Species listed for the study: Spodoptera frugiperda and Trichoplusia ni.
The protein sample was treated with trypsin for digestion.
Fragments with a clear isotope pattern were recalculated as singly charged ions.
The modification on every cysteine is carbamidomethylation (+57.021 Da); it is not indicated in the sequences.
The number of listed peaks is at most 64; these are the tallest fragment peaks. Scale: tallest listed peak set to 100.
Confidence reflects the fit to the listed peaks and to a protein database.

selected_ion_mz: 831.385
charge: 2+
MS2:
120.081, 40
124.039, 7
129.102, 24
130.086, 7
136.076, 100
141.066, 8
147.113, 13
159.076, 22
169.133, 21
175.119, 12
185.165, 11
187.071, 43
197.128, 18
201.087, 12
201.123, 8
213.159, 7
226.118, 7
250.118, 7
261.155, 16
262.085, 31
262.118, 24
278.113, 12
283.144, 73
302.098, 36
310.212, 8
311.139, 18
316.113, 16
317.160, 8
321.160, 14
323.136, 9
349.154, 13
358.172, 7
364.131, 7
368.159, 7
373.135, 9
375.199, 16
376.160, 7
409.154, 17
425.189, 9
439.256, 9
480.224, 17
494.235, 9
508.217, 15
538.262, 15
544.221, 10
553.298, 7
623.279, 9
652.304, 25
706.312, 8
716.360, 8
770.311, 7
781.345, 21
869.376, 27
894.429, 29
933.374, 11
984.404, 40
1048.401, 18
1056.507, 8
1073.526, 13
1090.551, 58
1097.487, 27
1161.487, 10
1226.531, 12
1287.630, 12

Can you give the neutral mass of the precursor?
1660.755 Da, the result of (m/z minus 1.00728) times 2.

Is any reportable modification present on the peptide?
Yes, record oxidation on M5.

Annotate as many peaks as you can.
  147.113 y1
  261.155 y2
  375.199 y3
  538.262 y4
  652.304 y5
  781.345 y6
  894.429 y7
  1090.551 y9
  311.139 b2
  368.159 b3
  129.102 y1-H2O
  130.086 y1-NH3
  358.172 y3-NH3
  1073.526 y9-NH3
  1287.630 y12-CH4SO
  508.217 b5-CH4SO
  283.144 a2
  169.133 internal-PV-CO
  185.165 internal-VL-CO
  197.128 internal-PV
  213.159 internal-VL
  250.118 internal-NY-CO
  262.085 internal-GGM[Oxidation]
  262.118 internal-FGG
  278.113 internal-NY
  310.212 internal-PVL
  409.154 internal-FGGM[Oxidation]
  439.256 internal-PVLE
  553.298 internal-PVLEN
  716.360 internal-PVLENY
  120.081 imm F
  136.076 imm Y

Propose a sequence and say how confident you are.
* YFGGM[Oxidation]PVLENYNNK (near certain)

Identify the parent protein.
39S ribosomal protein L37, mitochondrial (LOC113504867, A0A7E5WS78, Trichoplusia ni), residues 386 to 399.

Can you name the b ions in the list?
b2 and b3.

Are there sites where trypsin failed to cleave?
Count: 0.